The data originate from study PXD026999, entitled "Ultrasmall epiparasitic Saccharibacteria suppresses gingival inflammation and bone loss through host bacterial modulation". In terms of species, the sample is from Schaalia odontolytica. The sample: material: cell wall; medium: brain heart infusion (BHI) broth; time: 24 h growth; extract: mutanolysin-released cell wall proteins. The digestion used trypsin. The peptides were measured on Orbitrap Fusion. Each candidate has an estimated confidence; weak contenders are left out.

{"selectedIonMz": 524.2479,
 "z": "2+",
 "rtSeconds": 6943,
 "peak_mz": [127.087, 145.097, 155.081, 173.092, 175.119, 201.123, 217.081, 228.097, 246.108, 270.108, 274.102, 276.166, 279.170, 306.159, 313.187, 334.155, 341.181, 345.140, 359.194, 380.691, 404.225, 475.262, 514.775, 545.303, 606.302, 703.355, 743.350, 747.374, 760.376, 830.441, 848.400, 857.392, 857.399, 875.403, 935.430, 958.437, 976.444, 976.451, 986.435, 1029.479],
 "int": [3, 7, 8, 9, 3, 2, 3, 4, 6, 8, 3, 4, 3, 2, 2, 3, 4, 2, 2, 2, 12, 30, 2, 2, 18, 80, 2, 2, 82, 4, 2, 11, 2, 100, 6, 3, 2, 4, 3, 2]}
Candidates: {"ATDGPMAQTR": 0.99}
Modifications: none
Formula: C41H70N14O16S
Precursor error: -0.2 ppm
Organism: Schaalia odontolytica
Cleavage: one end was not made by the enzyme
Ions assigned: 145.097 -> a2, 155.081 -> b2-H2O, 173.092 -> b2, 175.119 -> y1, 217.081 -> TD internal, 270.108 -> b3-H2O, 274.102 -> TDG internal, 276.166 -> y2, 345.140 -> b4, 380.691 -> y7 2+, 404.225 -> y3, 475.262 -> y4, 606.302 -> y5, 703.355 -> y6, 743.350 -> y7-NH3, 760.376 -> y7, 857.392 -> y8-H2O, 875.403 -> y8, 958.437 -> y9-H2O, 976.451 -> y9